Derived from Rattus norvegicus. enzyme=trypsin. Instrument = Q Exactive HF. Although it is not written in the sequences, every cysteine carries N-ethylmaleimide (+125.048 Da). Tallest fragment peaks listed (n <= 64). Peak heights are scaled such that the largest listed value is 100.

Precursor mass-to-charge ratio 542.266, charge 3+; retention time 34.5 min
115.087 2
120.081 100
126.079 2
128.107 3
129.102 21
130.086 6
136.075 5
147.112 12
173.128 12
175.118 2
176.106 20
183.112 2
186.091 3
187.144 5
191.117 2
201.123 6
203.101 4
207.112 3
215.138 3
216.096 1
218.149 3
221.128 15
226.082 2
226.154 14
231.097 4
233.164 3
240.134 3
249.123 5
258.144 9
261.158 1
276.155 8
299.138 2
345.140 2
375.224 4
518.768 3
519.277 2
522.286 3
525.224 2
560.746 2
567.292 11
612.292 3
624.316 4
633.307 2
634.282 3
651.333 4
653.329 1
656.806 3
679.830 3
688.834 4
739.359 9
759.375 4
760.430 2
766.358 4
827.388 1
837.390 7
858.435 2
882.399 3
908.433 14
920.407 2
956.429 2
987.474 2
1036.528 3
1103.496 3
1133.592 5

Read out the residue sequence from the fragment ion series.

The neutral mass of the precursor (m/z 542.266, 3+) is 1623.776 Da.

The y ions, taken from the C-terminus, build up from water plus a proton (19.018):
y1 147.112: +128.094 = K
y2 276.155: +129.043 = E
y3 375.224: +99.069 = V
y4 522.286: +147.062 = F
y5 651.333: +129.047 = E
y6 766.358: +115.025 = D
y7 837.390: +71.032 = A
y8 908.433: +71.043 = A
y9 1036.528: +128.095 = K
Final y -> MH+: 588.26 = a stretch of undetermined residues

Here is the b series, read from the N-terminus and starting from a proton (1.007):
b2 249.123: +248.116 = a gap (could be F + T, in either order)
b ion 1103.496: +854.373 = a stretch of undetermined residues

The complement of y 1036.528 lies 340.14 from b 249.123: a stretch of undetermined residues

From these steps alone: <gap 248.116><gap 340.14>KAADEFVEK.

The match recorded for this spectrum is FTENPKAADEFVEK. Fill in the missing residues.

248.116 = FT (calculated 248.116)
340.14 = ENP (calculated 340.138)
Total: 1623.778 Da calculated, 1623.776 Da from the precursor.

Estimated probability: 99%
Interpreted peaks: 120.081 [F immonium] | 129.102 [y1-H2O] | 221.128 [a2] | 908.433 [y8] | 226.154 [int PK] | 147.112 [y1] | 567.292 [y10^2] | 258.144 [y2-H2O] | 739.359 [y13^2] | 276.155 [y2] | 837.390 [y7] | 130.086 [y1-NH3] | 249.123 [b2] | 375.224 [y3] | 231.097 [int TE] | 651.333 [y5] | 688.834 [y12^2] | 766.358 [y6] | 203.101 [int TE-CO] | 624.316 [y11^2] | 522.286 [y4] | 679.830 [y12-H2O^2] | 1103.496 [b10] | 612.292 [int PKAADE] | 1036.528 [y9] | 518.768 [y9^2] | 345.140 [int TEN]